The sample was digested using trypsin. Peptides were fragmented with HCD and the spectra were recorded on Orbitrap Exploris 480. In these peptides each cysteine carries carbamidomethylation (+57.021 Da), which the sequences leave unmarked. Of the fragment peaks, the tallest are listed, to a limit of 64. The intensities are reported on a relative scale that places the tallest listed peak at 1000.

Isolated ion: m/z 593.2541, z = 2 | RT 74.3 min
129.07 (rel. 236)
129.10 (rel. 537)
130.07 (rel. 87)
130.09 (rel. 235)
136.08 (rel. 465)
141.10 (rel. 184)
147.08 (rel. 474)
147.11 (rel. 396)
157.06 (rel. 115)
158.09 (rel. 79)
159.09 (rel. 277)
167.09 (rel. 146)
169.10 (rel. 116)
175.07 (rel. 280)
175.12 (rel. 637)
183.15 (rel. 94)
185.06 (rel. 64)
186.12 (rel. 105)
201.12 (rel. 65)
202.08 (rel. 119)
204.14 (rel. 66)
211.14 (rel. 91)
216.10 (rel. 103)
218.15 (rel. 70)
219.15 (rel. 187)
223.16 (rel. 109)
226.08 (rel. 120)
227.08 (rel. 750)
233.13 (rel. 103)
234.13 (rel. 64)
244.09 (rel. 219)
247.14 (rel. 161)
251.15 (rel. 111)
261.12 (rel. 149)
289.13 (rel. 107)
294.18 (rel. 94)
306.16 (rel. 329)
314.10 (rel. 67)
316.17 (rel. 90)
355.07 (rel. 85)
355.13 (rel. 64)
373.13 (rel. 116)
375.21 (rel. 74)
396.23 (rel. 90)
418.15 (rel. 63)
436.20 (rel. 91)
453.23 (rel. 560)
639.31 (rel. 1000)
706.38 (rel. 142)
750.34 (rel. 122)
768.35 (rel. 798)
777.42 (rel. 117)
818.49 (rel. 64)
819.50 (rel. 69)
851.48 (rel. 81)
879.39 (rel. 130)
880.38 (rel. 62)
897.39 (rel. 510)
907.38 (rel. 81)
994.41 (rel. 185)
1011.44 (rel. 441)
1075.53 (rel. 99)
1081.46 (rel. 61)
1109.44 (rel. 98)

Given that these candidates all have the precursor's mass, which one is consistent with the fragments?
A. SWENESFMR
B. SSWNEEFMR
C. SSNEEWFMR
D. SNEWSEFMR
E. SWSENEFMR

Candidate C. Per candidate, the matched b and y ions number 3 for A, 5 for B, 8 for C, 4 for D and 3 for E.

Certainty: very strong
Annotated peaks: 175.12: y1+ +R | 306.16: y2+ +M | 453.23: y3+ +F | 639.31: y4+ +W | 768.35: y5+ +E | 897.39: y6+ +E | 1011.44: y7+ +N | 175.07: b2+ +SS | 158.09: y1-NH3+ | 289.13: y2-NH3+ | 436.20: y3-NH3+ | 750.34: y5-H2O+ | 879.39: y6-H2O+ | 880.38: y6-NH3+ | 994.41: y7-NH3+ | 157.06: b2-H2O+ | 147.08: a2+ | 202.08: internal-SN | 216.10: internal-NE-CO | 226.08: internal-NE-H2O | 244.09: internal-NE | 355.13: internal-NEE-H2O | 373.13: internal-NEE | 159.09: imm. W